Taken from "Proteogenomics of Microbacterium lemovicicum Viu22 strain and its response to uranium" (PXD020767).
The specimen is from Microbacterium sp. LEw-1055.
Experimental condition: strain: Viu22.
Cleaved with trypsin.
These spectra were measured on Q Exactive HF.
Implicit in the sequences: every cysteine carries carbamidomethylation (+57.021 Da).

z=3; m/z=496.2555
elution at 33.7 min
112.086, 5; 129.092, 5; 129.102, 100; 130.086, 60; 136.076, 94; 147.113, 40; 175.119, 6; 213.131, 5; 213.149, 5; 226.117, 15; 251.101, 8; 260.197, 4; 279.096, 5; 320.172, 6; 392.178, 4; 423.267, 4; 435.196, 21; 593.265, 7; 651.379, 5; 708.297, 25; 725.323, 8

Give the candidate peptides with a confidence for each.
RYDTGDKLDYIK
P(correct): 99%

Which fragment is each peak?
- imm R-17, 112.086
- y1-18, 129.102
- y1-17, 130.086
- imm Y, 136.076
- y1, 147.113
- internal-YD-28, 251.101
- y2, 260.197
- internal-YD, 279.096
- b2, 320.172
- y3, 423.267
- b3, 435.196
- b5, 593.265
- y5, 651.379
- b6, 708.297